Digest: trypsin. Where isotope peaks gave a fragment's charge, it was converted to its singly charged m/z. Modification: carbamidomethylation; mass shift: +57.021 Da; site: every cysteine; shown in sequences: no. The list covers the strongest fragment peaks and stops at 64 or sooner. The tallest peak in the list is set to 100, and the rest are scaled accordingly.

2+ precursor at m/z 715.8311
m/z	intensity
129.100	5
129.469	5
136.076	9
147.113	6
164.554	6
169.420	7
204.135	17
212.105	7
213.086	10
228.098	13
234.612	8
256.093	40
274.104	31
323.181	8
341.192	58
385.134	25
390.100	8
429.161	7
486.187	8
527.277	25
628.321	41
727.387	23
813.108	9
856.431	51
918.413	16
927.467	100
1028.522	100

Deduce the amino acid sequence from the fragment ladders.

The precursor is at m/z 715.8311, its charge is 2+, and its neutral mass is 1429.648 Da.

From the C-terminus, the y series, with water plus one proton (19.018) as its origin:
y1 147.113: +128.095 = K
y2 204.135: +57.022 = G
y3 341.192: +137.057 = H
y4 527.277: +186.085 = W
y5 628.321: +101.044 = T
y6 727.387: +99.066 = V
y7 856.431: +129.044 = E
y8 927.467: +71.036 = A
y9 1028.522: +101.055 = T
MH+ minus the last y ion: 402.13 = a gap, not read here

The steps fix {402.13}TAEVTWHGK, where a mass stands for residues that they leave open.

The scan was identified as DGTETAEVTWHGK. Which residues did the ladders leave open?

402.13 Da is DGTE, whose residues add up to 402.139.
Its calculated mass is 1429.647 Da, and the precursor gives 1429.648.

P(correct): 99%
Fragment matches:
  147.113 y(1)
  204.135 y(2)
  341.192 y(3)
  527.277 y(4)
  628.321 y(5)
  727.387 y(6)
  856.431 y(7)
  927.467 y(8)
  1028.522 y(9)
  274.104 b(3)
  323.181 y(3)-H2O
  256.093 b(3)-H2O
  385.134 b(4)-H2O
  486.187 b(5)-H2O